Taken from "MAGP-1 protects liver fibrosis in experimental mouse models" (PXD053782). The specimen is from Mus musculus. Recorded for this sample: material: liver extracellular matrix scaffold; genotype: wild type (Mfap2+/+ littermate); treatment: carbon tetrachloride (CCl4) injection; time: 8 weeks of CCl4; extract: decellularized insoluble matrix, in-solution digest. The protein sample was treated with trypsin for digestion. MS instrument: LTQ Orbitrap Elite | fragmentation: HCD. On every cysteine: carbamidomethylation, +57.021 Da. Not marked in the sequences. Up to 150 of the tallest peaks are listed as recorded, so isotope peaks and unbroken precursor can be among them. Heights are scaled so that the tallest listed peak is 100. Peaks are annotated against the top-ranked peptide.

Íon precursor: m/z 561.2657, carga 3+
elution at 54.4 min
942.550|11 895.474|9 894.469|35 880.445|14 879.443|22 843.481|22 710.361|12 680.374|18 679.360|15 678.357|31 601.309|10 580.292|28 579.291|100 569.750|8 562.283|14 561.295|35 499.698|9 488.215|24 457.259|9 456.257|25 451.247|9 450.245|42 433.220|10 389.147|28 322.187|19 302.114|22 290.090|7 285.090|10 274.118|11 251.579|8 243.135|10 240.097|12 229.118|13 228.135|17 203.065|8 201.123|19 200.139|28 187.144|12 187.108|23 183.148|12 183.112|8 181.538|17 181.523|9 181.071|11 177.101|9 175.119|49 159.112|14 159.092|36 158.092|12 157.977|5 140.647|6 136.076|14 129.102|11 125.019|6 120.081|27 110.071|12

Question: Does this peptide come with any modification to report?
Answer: No, nothing to report.

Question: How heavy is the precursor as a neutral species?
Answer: The expression (m/z − 1.00728) × 3 evaluates to 1680.775 Da.

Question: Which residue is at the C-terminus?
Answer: That is arginine (R).

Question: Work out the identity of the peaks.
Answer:
  175.12 y1
  322.19 y2
  450.25 y3
  579.29 y4
  678.36 y5
  879.44 y7
  187.11 b2
  488.22 b4
  158.09 y1-NH3
  433.22 y3-NH3
  159.11 a2
  183.11 internal IS-H2O
  201.12 internal IS
  203.07 internal SD
  229.12 internal DI
  274.12 internal SW
  302.11 internal WD
  389.15 internal SWD
  120.08 F immonium
  159.09 W immonium
  451.25 y3 isotope
  580.29 y4 isotope
  679.36 y5 isotope
  880.45 y7 isotope

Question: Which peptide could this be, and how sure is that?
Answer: VSWDISDSNVEQFR (prob. 99%)

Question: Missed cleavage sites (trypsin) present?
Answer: None were missed.

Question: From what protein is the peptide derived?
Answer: Collagen alpha-1(XIV) chain (Col14a1, Q80X19), residues 754 to 767.

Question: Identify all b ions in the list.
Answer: b2 and b4.